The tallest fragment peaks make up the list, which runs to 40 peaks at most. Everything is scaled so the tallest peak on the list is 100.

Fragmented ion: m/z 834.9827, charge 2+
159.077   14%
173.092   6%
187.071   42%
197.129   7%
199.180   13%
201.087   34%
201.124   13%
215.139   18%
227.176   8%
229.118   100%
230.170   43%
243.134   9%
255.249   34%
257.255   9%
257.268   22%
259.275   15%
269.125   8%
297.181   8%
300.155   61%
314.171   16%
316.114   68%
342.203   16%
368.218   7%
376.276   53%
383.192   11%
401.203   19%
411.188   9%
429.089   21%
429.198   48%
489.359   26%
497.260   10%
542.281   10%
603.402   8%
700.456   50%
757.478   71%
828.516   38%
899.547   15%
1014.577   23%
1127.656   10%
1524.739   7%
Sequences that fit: {"IDAELLDAAGPNLK[TMT6plex]": "90%"}
Modified residues: a TMT 6/10/11-plex tag on K14; Chemical formula: C71[13C]4H126N17[15N]O24; Calculated mass: 1667.9297 Da; Mass error: +12.7 ppm; Intensity explained: 85%; From protein: Glyoxylate reductase/hydroxypyruvate reductase (A0A3Q2GP95); Organism: Cyprinodon variegatus; Precursor neutral mass: 1667.951 Da
Peak identities:
- 159.077: int(DA-CO)
- 173.092: int(AE-CO)
- 187.071: int(DA)
- 199.180: int(LL-CO)
- 201.087: int(AE)
- 201.124: a2
- 215.139: int(EL-CO)
- 227.176: int(LL)
- 229.118: b2
- 230.170: cleaved tag
- 243.134: int(EL)
- 269.125: int(GPN)
- 300.155: b3
- 314.171: int(AEL)
- 316.114: int(DAE)
- 342.203: int(LLD)
- 376.276: y1
- 401.203: a4
- 411.188: b4-H2O
- 429.198: b4
- 489.359: y2
- 542.281: b5
- 603.402: y3
- 700.456: y4
- 757.478: y5
- 828.516: y6
- 899.547: y7
- 1014.577: y8
- 1127.656: y9

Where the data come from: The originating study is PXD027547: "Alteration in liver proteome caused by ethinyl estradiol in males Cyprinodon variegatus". Source species: Cyprinodon variegatus. Experimental condition: run type: fraction series; material: liver; sex: male; TMT mix: 5 ethinyl estradiol 100 ng/L pools and 5 solvent control (DMSO) pools; time: 7 days exposure. The peptides come from proteins digested with trypsin. Acquired on LTQ Orbitrap Elite.